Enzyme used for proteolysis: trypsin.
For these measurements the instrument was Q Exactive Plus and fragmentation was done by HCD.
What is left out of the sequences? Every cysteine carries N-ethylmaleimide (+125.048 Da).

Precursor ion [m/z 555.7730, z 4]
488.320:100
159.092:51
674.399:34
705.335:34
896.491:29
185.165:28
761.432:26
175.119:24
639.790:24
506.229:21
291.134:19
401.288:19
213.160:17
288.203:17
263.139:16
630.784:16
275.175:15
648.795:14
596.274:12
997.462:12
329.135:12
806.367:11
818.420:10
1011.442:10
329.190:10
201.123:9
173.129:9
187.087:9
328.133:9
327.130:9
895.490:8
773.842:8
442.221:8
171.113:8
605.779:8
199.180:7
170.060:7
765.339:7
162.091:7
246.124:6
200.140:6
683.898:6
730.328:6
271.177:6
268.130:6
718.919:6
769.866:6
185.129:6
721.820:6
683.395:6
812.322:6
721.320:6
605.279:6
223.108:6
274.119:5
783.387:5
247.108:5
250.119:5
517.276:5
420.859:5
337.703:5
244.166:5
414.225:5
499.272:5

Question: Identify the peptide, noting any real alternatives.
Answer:
1. AKDNTEHTNPTSYSWSILR (confident)

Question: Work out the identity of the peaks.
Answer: y1 +R (175.12) | y2 +L (288.20) | y3 +I (401.29) | y4 +S (488.32) | y5 +W (674.40) | y5 2+ (337.70) | y6 +S (761.43) | b2 +AK (200.14) | b9 (1011.44) | b9 2+ (506.23) | b11 2+ +PT (605.28) | b12 2+ +S (648.80) | b13 2+ +Y (730.33) | b14 2+ +S (773.84) | y2-NH3 (271.18) | y5-NH3 2+ (329.19) | b11-H2O 2+ (596.27) | b12-H2O 2+ (639.79) | b13-H2O 2+ (721.32) | b13-NH3 2+ (721.82) | int. SI-CO (173.13) | int. SI (201.12) | int. SW-CO (246.12) | int. SW (274.12) | W immonium (159.09) | b11 2+ 13C (605.78)

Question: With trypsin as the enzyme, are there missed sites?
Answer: The chain stayed uncut after K2, which makes 1.

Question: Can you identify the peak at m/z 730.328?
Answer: m/z 730.328 is labelled b13 2+, which refers to the first 13 residues (AKDNTEHTNPTSY), charge 2+.

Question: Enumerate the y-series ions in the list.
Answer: y1, y2, y3, y4, y5 and y6.

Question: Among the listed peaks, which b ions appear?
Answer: b2, b9, b11, b12, b13 and b14.